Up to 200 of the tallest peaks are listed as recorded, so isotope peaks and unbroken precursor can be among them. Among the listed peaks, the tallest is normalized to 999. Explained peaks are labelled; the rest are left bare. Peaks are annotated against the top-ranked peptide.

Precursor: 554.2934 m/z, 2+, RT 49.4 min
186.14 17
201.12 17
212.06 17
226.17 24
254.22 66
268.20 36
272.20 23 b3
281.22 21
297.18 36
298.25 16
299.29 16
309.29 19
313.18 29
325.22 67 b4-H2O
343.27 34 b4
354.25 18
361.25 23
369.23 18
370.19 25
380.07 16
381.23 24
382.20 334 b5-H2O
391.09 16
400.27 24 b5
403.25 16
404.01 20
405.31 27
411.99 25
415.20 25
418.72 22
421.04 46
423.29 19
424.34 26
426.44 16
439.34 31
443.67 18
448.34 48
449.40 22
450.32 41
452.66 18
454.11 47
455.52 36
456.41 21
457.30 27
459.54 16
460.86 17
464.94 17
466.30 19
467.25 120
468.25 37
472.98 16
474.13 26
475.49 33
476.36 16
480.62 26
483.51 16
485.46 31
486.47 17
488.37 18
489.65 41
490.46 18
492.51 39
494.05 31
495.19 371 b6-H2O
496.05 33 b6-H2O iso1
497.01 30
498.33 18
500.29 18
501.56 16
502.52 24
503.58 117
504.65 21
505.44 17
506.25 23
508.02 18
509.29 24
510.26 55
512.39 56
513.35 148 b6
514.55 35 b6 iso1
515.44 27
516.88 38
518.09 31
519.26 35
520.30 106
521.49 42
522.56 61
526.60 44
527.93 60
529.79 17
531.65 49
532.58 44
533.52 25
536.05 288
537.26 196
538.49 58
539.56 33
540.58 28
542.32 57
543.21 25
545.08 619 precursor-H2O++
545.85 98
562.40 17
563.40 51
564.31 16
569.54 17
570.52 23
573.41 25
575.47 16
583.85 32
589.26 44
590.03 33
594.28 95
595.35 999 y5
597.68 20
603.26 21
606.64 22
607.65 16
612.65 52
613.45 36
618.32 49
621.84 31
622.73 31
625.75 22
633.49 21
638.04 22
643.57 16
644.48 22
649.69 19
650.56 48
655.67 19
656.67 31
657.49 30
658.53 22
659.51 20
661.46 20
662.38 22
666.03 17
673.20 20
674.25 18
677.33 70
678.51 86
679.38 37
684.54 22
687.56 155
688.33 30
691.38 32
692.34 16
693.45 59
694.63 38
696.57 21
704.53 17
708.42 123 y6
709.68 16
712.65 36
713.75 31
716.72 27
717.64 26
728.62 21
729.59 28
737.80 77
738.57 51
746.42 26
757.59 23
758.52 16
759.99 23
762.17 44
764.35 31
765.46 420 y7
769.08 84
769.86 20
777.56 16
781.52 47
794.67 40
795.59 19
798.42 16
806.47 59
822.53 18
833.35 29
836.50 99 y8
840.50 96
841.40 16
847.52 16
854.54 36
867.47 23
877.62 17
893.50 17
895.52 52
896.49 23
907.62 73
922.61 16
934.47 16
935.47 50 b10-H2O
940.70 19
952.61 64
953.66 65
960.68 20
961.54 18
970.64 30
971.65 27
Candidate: EAAAGLPEDVK[Label:13C(6)15N(2)], 0.99
Formula: C41[13C]6H78N10[15N]2O18
Calculated monoisotopic mass: 1106.5699 Da
Cleavages seen: 4 of 10
From protein: Uncharacterized protein (NWMN_1746, A0A0H3KHB9)
Residues: 181-191
Measured neutral mass: 1106.572 Da
Residues the ladder does not order: E1-A3, P7-K11

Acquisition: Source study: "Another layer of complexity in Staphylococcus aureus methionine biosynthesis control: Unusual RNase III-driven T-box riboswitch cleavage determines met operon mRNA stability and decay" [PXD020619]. The sample comes from Staphylococcus aureus subsp. aureus str. Newman. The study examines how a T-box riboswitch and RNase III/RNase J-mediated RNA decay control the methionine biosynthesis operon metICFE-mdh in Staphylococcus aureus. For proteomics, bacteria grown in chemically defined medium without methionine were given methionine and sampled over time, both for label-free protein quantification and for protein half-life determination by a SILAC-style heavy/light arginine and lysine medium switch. The digesting enzyme was trypsin. The fragments were produced by CID. The fragment scans are low resolution (about ±0.5 m/z).